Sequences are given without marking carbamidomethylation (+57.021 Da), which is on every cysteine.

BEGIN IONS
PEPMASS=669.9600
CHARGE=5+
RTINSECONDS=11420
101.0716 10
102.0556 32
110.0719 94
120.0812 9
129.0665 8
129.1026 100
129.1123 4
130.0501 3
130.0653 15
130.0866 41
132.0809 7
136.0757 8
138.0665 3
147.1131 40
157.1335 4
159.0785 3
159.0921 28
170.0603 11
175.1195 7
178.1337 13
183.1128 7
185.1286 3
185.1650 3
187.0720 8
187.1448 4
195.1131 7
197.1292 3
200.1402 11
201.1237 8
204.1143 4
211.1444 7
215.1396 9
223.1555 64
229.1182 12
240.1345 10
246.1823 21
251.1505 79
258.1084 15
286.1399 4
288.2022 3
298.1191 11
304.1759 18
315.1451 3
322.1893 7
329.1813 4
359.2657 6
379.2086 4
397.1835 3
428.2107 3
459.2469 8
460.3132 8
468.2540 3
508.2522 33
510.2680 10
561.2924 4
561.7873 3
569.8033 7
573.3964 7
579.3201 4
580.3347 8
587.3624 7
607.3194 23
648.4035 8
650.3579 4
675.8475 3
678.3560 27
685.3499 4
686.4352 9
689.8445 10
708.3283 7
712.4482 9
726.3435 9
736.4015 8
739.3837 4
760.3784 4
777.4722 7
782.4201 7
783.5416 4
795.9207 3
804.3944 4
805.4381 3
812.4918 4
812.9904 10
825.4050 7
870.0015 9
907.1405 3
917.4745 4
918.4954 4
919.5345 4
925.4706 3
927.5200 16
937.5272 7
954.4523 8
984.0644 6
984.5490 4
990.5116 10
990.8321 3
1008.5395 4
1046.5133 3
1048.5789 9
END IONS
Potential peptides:
1. HLAGEVAKEWQELDDAEKVQREPLLTLVK isolated at M+1	tentative
2. HLAGEVAKEWQ(+0.98)ELDDAEKVQREPLLTLVK	tentative
Deamidation and a 13C precursor both add about 1 Da.
Protein match: 26S proteasome non-ATPase regulatory subunit 2 (PSMD2, Q13200)
Organism: Homo sapiens
Precursor neutral mass: 3344.764 Da (M+1 peak)
Identified fragments (best match):
* 101.0716 = immonium Q
* 102.0556 = immonium E
* 110.0719 = immonium H
* 129.0665 = int AG
* 129.1026 = y1-H2O
* 129.1123 = immonium R
* 130.0866 = y1-NH3
* 147.1131 = y1
* 157.1335 = int LA-CO
* 159.0921 = immonium W
* 185.1286 = int LA
* 187.0720 = int GE
* 187.1448 = int LT-CO
* 197.1292 = int LT-H2O
* 200.1402 = int AK
* 201.1237 = int EV-CO
* 211.1444 = int PL
* 215.1396 = int LT
* 223.1555 = a2
* 229.1182 = int EV
* 246.1823 = y2
* 251.1505 = b2
* 258.1084 = int QE
* 286.1399 = int GEV
* 304.1759 = b3-H2O
* 315.1451 = int WQ
* 322.1893 = b3
* 329.1813 = int AKE
* 359.2657 = y3
* 379.2086 = b4
* 459.2469 = b9-H2O^2+
* 460.3132 = y4
* 468.2540 = b9^2+
* 508.2522 = b5
* 561.2924 = b10^2+
* 573.3964 = y5
* 580.3347 = y15^3+
* 607.3194 = b6
* 648.4035 = y11^2+
* 650.3579 = a7
* 678.3560 = b7
* 689.8445 = b12^2+
* 712.4482 = y12^2+
* 783.5416 = y7
* 812.4918 = y14^2+
* 812.9904 = y14^2+ iso1
* 870.0015 = y15^2+
* 917.4745 = b9-H2O
* 927.5200 = y16^2+
* 984.0644 = y17^2+
* 1008.5395 = y26^3+
* 1048.5789 = y18^2+

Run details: Species sampled: Homo sapiens. For digestion, trypsin was used. MS/MS fragmentation: HCD.